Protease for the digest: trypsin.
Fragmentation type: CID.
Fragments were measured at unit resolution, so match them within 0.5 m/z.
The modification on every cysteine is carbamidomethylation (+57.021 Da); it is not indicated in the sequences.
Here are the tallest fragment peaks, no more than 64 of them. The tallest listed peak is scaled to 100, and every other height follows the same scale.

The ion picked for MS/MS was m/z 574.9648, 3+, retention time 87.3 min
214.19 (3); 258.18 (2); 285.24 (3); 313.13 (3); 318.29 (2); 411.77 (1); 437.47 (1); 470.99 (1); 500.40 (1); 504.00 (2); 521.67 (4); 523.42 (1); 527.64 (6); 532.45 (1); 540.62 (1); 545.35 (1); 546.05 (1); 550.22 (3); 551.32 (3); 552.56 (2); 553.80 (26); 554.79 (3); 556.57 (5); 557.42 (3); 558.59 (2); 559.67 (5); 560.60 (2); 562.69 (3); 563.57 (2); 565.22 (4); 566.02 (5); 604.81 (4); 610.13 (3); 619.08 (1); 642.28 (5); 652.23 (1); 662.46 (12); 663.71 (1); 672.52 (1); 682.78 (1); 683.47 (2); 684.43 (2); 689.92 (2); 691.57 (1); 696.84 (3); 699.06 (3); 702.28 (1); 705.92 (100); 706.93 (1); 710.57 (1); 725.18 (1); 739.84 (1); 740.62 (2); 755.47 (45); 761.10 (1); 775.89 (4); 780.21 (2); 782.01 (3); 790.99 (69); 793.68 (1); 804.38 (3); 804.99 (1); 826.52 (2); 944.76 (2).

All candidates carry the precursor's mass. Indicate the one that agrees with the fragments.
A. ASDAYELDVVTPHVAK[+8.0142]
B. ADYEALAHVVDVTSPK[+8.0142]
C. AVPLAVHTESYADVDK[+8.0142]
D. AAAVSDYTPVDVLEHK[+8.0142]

The peptide is AAAVSDYTPVDVLEHK[+8.0142] (D).

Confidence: 0.99
Marked peaks: [(705.92, "y12(2+)"), (790.99, "y14(2+)"), (755.47, "y13(2+)"), (662.46, "y11(2+)"), (604.81, "y10(2+)"), (775.89, "b15-18(2+)"), (782.01, "y14-18(2+)"), (313.13, "b4"), (214.19, "b3"), (696.84, "y12-18(2+)")]